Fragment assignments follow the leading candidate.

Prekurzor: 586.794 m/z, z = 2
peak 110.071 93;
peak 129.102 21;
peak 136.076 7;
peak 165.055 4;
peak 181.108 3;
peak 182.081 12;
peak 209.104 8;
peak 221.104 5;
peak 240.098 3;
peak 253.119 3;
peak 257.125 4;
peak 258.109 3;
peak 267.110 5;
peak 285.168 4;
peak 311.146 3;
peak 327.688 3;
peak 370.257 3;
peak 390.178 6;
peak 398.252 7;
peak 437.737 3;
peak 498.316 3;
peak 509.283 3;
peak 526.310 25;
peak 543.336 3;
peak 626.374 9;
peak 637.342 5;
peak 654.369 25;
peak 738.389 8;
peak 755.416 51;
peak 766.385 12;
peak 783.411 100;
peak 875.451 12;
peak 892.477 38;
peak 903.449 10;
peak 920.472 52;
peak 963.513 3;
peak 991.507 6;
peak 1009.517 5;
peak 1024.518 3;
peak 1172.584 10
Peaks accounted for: 182.081 [y_1] | 253.119 [y_2] | 390.178 [y_3] | 285.168 [b_2] | 398.252 [b_3] | 526.310 [b_4] | 654.369 [b_5] | 327.688 [b_5++] | 783.411 [b_6] | 920.472 [b_7] | 991.507 [b_8] | 509.283 [b_4-NH3] | 637.342 [b_5-NH3] | 766.385 [b_6-NH3] | 903.449 [b_7-NH3] | 370.257 [a_3] | 498.316 [a_4] | 626.374 [a_5] | 755.416 [a_6] | 892.477 [a_7] | 963.513 [a_8] | 1172.584 [p] | 181.108 [int HA-CO] | 209.104 [int HA] | 240.098 [int QE-H2O] | 257.125 [int QQ] | 258.109 [int QE] | 267.110 [int EH] | 110.071 [Imm-H] | 136.076 [Imm-Y]
Candidate: RQLQQEHAY (0.99)
Mods: none; Chemical formula: C50H77N17O16; Calculated mass: 1171.5734 Da; Intensity explained: 88%; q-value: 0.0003; From protein: Misshapen-like kinase 1 (MINK1, Q8N4C8); Protein positions: 467-475; Measured neutral mass: 1171.573 Da; Residues whose order the peaks leave open: R1-Q2

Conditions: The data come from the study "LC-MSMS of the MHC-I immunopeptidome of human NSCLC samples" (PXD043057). This sample is of Homo sapiens origin. Sample details: material: lung tumor tissue; clinical group: non-small cell lung carcinoma; extract: MHC class I immunoprecipitation (W6/32), eluted peptides. No protease was added before measurement. Spectra from orbitrap.